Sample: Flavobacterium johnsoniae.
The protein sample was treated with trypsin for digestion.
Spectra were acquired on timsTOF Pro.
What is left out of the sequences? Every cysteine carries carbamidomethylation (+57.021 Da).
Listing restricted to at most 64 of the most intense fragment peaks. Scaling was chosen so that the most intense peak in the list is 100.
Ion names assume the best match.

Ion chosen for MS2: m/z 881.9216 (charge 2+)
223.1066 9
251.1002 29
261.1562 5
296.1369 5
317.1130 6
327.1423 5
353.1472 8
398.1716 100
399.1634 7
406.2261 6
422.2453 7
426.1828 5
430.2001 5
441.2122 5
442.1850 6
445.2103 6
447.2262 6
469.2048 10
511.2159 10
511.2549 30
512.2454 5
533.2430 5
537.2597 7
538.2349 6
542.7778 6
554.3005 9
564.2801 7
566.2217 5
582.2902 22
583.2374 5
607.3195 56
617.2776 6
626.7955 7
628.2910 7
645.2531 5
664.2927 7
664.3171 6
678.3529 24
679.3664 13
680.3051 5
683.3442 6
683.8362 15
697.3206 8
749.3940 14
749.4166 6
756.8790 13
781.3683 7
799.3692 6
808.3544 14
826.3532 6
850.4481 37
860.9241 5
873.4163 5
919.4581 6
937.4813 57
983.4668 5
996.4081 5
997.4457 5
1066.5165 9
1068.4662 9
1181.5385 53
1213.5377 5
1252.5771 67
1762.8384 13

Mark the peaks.
223.1066 = a_2, 251.1002 = b_2, 398.1716 = b_3, 422.2453 = y_3, 447.2262 = int. FIAD, 511.2549 = b_4, 554.3005 = a_5, 564.2801 = b_5-H2O, 582.2902 = b_5, 607.3195 = y_5, 626.7955 = y_12 2+, 678.3529 = y_6, 683.3442 = y_13 2+, 697.3206 = b_6, 749.3940 = y_7, 756.8790 = y_14 2+, 808.3544 = b_7-H2O, 826.3532 = b_7, 850.4481 = y_8, 873.4163 = p-NH3 2+, 919.4581 = y_9-H2O, 937.4813 = y_9, 1066.5165 = y_10, 1181.5385 = y_11, 1213.5377 = b_12, 1252.5771 = y_12, 1762.8384 = p

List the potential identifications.
SYFIADESTAAGQQFK
P(correct): 99%

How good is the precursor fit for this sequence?
Theory gives m/z 881.9178; the error is then +4.3 ppm.

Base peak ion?
Peak at m/z 398.1716, assigned b_3: the first 3 residues (SYF), charge 1+.

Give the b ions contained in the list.
b2, b3, b4, b5, b6, b7 and b12.

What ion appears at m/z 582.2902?
That's b_5 at m/z 582.2902, in other words the first 5 residues (SYFIA), charge 1+.